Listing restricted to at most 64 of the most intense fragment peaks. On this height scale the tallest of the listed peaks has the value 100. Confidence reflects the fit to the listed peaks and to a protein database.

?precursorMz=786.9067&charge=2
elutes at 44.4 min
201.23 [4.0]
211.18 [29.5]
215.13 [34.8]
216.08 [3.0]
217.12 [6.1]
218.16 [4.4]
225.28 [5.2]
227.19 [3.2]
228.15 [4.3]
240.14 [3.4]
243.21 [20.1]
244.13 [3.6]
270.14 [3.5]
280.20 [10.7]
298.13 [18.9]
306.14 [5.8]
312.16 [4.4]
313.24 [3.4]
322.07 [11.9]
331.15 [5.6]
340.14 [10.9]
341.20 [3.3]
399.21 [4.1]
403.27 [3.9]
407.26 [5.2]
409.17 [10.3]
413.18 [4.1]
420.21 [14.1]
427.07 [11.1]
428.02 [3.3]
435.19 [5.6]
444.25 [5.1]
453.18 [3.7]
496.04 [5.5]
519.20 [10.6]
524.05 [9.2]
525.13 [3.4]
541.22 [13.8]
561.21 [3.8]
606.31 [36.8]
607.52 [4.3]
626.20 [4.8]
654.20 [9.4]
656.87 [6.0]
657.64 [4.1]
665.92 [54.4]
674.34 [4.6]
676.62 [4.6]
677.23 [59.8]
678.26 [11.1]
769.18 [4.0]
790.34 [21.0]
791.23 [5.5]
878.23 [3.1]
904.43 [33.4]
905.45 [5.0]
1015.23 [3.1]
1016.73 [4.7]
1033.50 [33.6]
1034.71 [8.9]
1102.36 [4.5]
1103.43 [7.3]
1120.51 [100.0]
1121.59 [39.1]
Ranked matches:
- ELPISENLASVNMR, 99%
Mods: none
Calculated mass: 1571.7977 Da
Error: +0.7 ppm
Explained intensity: 67%
Bonds covered: 11 of 13
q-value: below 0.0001
Protein match: Oxalate decarboxylase OxdC (oxdC, O34714)
Position in protein: 72-85
Neutral mass: 1571.799 Da
Fragment annotation: 1120.51 [y(10)] | 677.23 [y(6)] | 665.92 [y(12)++] | 1121.59 [y(10) 13C] | 606.31 [y(5)] | 215.13 [a(2)] | 1033.50 [y(9)] | 904.43 [y(8)] | 790.34 [y(7)] | 243.21 [b(2)] | 420.21 [y(3)] | 322.07 [b(3)-H2O] | 678.26 [y(6) 13C] | 340.14 [b(3)] | 519.20 [y(4)] | 1103.43 [y(10)-NH3] | 306.14 [y(2)] | 435.19 [b(4)-H2O] | 791.23 [y(7) 13C] | 905.45 [y(8) 13C] | 312.16 [a(3)] | 453.18 [b(4)]

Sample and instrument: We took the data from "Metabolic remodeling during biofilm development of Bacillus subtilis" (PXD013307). The biological source of the sample is Bacillus subtilis subsp. subtilis NCIB 3610 = ATCC 6051 = DSM 10. Conditions of this sample: strain: NCIB 3610; material: pellicle biofilm cells; time: 28 h. Protein digestion was performed with trypsin. MS2 fragmentation method: HCD. Fragment masses are of low resolution, good to about 0.5 m/z.